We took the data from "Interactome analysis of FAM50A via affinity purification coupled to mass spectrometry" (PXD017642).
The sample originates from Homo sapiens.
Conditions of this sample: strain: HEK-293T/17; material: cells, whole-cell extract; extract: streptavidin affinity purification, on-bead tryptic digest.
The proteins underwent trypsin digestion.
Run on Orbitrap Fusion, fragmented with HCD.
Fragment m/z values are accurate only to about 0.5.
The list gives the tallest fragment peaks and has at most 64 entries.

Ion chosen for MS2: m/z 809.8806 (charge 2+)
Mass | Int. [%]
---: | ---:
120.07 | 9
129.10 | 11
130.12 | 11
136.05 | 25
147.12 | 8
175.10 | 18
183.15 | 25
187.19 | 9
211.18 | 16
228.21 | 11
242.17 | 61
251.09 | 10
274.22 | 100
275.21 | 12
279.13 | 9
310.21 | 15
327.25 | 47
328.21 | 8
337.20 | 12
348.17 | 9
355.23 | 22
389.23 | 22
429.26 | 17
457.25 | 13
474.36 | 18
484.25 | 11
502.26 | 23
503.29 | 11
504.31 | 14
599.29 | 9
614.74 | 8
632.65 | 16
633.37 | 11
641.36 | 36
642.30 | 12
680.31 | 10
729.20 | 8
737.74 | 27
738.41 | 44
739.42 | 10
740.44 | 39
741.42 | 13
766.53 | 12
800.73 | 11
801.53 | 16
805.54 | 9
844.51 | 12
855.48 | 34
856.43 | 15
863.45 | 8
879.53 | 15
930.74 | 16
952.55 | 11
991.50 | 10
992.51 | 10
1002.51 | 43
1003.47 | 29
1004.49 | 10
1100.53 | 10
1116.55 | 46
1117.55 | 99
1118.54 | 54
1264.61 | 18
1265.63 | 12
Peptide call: SGPLFS(+27.99)FDVHDDVR (0.90)
Modifications: formylation on S6 | Calculated mass: 1617.7423 Da | Precursor error: +2.7 ppm | Share of listed intensity explained: 61% | Bond coverage: 12 of 13 | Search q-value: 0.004 | Organism: Homo sapiens | Neutral mass: 1617.747 Da | Order taken from the database: G2-P3
Explained peaks: imm. F at 120.07 | y(1) at 175.10 | b(3) at 242.17 | y(2) at 274.22 | a(4) at 327.25 | b(4)-H2O at 337.20 | b(4) at 355.23 | y(3) at 389.23 | a(5) at 474.36 | b(5)-H2O at 484.25 | b(5) at 502.26 | y(4) at 504.31 | b(6)-H2O at 599.29 | y(5) at 641.36 | y(5)+i at 642.30 | y(6) at 740.44 | y(6)+i at 741.42 | y(13)(2+) at 766.53 | y(7) at 855.48 | y(7)+i at 856.43 | b(8) at 879.53 | y(8) at 1002.51 | y(8)+i at 1003.47 | y(9)-NH3 at 1100.53 | y(9) at 1117.55 | y(9)+i at 1118.54 | y(10) at 1264.61 | y(10)+i at 1265.63